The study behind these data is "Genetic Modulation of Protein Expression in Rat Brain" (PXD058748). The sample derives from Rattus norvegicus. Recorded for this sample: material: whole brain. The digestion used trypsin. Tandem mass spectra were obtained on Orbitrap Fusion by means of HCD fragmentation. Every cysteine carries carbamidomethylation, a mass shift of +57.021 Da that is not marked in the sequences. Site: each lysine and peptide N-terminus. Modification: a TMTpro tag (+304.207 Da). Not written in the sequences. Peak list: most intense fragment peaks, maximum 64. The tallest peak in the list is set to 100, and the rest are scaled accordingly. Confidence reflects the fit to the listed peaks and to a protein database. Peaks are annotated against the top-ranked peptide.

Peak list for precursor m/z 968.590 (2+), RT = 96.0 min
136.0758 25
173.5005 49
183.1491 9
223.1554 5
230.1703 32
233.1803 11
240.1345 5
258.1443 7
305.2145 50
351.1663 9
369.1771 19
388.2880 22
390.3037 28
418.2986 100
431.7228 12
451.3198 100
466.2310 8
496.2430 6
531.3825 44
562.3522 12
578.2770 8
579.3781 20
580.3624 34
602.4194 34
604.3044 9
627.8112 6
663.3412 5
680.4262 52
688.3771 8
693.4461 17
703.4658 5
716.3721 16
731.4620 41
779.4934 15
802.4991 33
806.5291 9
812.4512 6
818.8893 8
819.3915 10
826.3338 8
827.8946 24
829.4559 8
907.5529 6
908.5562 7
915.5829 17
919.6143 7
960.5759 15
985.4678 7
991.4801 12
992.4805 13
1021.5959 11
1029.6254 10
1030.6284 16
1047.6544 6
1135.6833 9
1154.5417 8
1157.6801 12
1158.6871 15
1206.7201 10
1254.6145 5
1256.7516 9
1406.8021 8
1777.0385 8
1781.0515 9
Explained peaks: y1 +K = 451.32, y2 +Q = 579.38, y3 +T = 680.43, y4 +V = 779.49, y5 +Q = 907.55, y6 +N = 1021.60, b1 +L = 418.30, b2 +L = 531.38, b3 +A = 602.42, b4 +E = 731.46, b5 +A = 802.50, b6 +L = 915.58, b7 +N = 1029.63, b8 +Q = 1157.68, b9 +V = 1256.75, y2-NH3 = 562.35, a1 = 390.30, a4 = 703.47, cleaved tag = 305.21, b8 M+1 = 1158.69
Best match: LLAEALNQVTQK, probability 99%
PTMs: only the fixed ones
Elemental formula: C74[13C]14H152N18[15N]4O25
Share of listed intensity explained: 53%
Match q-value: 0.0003
Another precursor seems to contribute: WGDAGAEYVVESTGNFTTMEK [z=3] - y2 = 580.36, b3 = 663.34, y4 = 812.45, b7 = 991.48, b8 = 1154.54